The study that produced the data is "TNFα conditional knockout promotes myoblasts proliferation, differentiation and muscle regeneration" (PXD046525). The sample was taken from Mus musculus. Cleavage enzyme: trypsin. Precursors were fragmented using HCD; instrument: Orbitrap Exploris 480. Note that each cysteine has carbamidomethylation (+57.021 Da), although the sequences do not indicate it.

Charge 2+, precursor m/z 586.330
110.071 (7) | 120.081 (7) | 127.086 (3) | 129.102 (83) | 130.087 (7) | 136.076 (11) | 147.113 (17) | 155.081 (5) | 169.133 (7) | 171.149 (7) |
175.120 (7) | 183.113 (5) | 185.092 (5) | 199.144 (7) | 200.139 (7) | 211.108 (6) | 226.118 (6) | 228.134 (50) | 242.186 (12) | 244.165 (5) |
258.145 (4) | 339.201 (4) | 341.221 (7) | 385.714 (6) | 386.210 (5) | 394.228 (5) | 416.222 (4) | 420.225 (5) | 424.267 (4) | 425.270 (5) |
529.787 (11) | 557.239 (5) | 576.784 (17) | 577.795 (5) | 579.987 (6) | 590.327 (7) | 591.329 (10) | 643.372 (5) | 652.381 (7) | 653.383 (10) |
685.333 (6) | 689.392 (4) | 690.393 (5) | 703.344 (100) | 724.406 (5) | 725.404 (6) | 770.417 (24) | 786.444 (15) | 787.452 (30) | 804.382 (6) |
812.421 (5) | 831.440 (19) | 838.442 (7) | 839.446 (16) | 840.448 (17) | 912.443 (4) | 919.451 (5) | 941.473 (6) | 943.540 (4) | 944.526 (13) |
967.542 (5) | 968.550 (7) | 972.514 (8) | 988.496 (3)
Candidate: LNLKPGECLK
Posterior probability: 99%
Chemical formula: C51H90N14O15S | Monoisotopic mass: 1170.6431 Da | Matched intensity: 49% | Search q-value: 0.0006 | Protein match: Galectin-1 (Lgals1, P16045) | Organism: Mus musculus | Neutral mass: 1170.645 Da | Residues whose order the peaks leave open: P5-E7, C8-L9
Fragment matches: 703.344 y6, 129.102 y1-H2O, 228.134 b2, 831.440 y7, 147.113 y1, 944.526 y8, 242.186 y2-H2O, 529.787 y9^2, 341.221 b3, 130.087 y1-NH3, 200.139 a2, 685.333 y6-H2O, 211.108 b2-NH3, 557.239 internal-PGECL, 420.225 y3, 416.222 y7^2